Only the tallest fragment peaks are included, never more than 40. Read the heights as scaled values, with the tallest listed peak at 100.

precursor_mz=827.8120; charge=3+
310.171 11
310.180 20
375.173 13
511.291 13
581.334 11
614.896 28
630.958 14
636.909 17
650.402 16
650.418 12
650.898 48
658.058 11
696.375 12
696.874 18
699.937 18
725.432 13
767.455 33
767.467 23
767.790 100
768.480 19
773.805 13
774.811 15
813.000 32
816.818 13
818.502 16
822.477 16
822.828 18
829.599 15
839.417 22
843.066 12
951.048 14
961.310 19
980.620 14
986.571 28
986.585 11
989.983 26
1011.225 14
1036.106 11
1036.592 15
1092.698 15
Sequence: RLLLPGELAKHAVSEGTKAVTKY
Estimated probability: 90%
Modifications: none
Calculated mass: 2480.4115 Da
Mass error: +1.1 ppm
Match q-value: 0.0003
Measured neutral mass: 2480.414 Da
Order not fixed by the main ion series: R1-H11, S14-K18, K22-Y23
Assignments: {"310.180": "y2", "581.334": "y5", "614.896": "b11++", "650.402": "b12++", "699.937": "b13++", "951.048": "b18++", "986.571": "b19++", "1036.106": "b20++"}

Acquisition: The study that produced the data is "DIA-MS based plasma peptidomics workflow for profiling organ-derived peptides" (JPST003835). The sample comes from Mus musculus. Conditions of this sample: material: muscle; extract: endogenous peptide extract. The spectra come from peptides that were not subjected to protease digestion. The data come from timsTOF HT.